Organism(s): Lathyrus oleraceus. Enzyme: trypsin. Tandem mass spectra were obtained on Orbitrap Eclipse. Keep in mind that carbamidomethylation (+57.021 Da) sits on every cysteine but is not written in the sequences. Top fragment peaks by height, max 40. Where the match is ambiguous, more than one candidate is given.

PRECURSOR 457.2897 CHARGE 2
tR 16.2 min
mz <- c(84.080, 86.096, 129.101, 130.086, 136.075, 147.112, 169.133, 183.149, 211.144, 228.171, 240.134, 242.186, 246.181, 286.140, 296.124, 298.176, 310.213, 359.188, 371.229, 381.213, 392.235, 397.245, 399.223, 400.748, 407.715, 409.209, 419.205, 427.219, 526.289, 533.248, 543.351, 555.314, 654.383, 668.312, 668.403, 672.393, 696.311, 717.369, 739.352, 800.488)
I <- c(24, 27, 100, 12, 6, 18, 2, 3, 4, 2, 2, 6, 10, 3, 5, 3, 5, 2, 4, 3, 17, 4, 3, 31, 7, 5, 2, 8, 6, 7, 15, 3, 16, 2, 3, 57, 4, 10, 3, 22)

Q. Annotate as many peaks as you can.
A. 147.112 y1 +K; 246.181 y2 +V; 543.351 y5 +SPL; 672.393 y6 +E; 800.488 y7 +K; 400.748 y7^2; 242.186 b2 +IK; 371.229 b3 +E; 555.314 b5 +SP; 668.403 b6 +L; 129.101 y1-18; 130.086 y1-17; 228.171 y2-18; 654.383 y6-18; 392.235 y7-17^2; 183.149 int(PL-28); 211.144 int(PL); 298.176 int(SPL); 310.213 int(PLV); 397.245 int(SPLV); 427.219 int(ESPL); 84.080 imm(K-17); 86.096 imm(L/I)

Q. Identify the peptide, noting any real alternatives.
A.
* IKESPLVK 99%

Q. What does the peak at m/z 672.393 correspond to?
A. m/z 672.393 is labelled y6, which refers to the last 6 residues (ESPLVK), charge 1+.

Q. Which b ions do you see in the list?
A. b2, b3, b5 and b6.